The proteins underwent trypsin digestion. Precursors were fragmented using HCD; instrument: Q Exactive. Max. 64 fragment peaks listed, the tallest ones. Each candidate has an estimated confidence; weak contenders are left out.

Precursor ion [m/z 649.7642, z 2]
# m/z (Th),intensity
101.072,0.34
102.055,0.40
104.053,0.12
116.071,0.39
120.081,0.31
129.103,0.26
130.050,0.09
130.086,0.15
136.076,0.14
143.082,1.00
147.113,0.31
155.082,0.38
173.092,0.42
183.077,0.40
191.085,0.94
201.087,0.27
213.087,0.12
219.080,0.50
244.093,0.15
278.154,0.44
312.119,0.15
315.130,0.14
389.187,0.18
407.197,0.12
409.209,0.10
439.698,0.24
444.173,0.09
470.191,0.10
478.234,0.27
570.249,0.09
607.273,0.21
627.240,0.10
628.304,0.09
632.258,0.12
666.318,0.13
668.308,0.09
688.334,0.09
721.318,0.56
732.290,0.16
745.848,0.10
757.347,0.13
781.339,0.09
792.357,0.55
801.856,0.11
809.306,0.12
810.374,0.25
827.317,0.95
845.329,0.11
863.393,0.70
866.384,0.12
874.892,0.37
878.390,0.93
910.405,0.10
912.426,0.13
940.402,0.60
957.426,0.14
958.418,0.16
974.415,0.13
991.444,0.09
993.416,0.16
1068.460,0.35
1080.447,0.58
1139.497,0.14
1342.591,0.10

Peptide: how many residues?
Residue count: 11.

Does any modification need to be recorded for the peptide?
None to report.

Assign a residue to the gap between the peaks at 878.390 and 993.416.
Measured gap 115.026 versus residue mass 115.027: a match to aspartate (D).

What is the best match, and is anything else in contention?
SMSDPDQEFDK
Confidence in the match: very strong, 99%
Other contenders: n/a

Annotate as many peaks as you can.
147.11 is y(1), 409.21 is y(3), 781.34 is y(6), 878.39 is y(7), 439.70 is y(7)^2, 993.42 is y(8), 1080.45 is y(9), 219.08 is b(2), 129.10 is y(1)-H2O, 130.09 is y(1)-NH3, 191.09 is a(2), 470.19 is int(PDQE), 732.29 is int(PDQEFD), 101.07 is Q immonium, 102.06 is E immonium, 104.05 is M immonium, 120.08 is F immonium
Likely interfering peptide: EAEEDRDLQAANEAEMK (3+, m/z 650.29): 201.09 is b(2), 278.15 is y(2), 407.20 is y(3), 478.23 is y(4), 607.27 is y(5), 721.32 is y(6), 792.36 is y(7), 845.33 is b(7), 863.39 is y(8), 958.42 is b(8), 1342.59 is b(12)